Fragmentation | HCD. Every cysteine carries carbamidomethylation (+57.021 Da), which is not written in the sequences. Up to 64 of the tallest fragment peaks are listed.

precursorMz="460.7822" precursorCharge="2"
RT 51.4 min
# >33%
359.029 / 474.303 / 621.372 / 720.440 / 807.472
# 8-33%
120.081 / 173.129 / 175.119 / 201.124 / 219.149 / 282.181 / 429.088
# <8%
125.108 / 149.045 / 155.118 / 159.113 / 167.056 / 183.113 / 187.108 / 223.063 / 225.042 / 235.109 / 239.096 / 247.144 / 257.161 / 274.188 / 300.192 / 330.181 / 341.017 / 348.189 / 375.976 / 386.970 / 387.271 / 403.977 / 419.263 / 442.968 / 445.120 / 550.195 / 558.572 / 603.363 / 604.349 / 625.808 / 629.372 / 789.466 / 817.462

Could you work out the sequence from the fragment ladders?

Converting the precursor at m/z 460.7822 (2+) to neutral mass gives 919.550 Da.

y series, read from the C-terminus, starting from water plus a proton (19.018):
y1 175.119: +156.101 = R
y2 274.188: +99.069 = V
y3 387.271: +113.083 = L/I
y4 474.303: +87.032 = S
y5 621.372: +147.069 = F
y6 720.440: +99.068 = V
y7 807.472: +87.032 = S
Beyond the last y ion, up to the whole peptide (MH+): 113.09 = L/I

b-ion ladder, read starting at the N-terminus, from a single proton (1.007):
b2 201.124: +200.117 = possibly L/I + S, or T + V
b3 300.192: +99.068 = V

matched_peptide = LSVFSLVR; calculated_mass = 919.549 Da. The ladders do not distinguish L from I.

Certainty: 99%
Identified fragments: imm F 120.081, int. SV-CO 159.113, a(2) 173.129, y(1) 175.119, b(2)-H2O 183.113, int. SV 187.108, b(2) 201.124, int. VF-CO 219.149, int. FS 235.109, int. VF 247.144, y(2)-NH3 257.161, y(2) 274.188, b(3)-H2O 282.181, b(3) 300.192, int. FSL-H2O 330.181, int. FSL 348.189, y(3) 387.271, y(4) 474.303, y(5)-H2O 603.363, y(5)-NH3 604.349, y(5) 621.372, b(6)-H2O 629.372, y(6) 720.440, y(7)-H2O 789.466, y(7) 807.472